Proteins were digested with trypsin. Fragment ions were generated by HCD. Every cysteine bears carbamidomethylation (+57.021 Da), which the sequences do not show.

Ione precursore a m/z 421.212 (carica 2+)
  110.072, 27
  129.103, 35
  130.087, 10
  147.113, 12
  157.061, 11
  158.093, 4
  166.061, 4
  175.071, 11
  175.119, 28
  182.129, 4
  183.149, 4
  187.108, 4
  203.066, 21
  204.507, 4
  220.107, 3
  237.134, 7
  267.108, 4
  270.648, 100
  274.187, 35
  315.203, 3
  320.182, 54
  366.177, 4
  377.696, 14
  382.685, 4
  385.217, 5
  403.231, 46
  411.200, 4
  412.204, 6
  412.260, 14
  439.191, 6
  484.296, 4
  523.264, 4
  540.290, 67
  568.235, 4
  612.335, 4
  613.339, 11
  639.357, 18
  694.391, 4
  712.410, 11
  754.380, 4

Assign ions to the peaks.
175.119  y1 +R
274.187  y2 +V
403.231  y3 +E
540.290  y4 +H
270.648  y4 2+
639.357  y5 +V
320.182  y5 2+
754.380  y6 +D
377.696  y6 2+
203.066  b2 +SD
439.191  b4 +VH
568.235  b5 +E
158.093  y1-NH3
385.217  y3-H2O
523.264  y4-NH3
175.071  a2
411.200  a4
412.204  precursor-H2O 2+
237.134  VH internal
267.108  HE internal
366.177  VHE internal
110.072  imm H

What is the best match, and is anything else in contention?
* SDVHEVR [99%]

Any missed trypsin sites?
No missed cleavages.

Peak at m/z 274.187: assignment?
It is y2 at m/z 274.187: the last 2 residues (VR), charge 1+.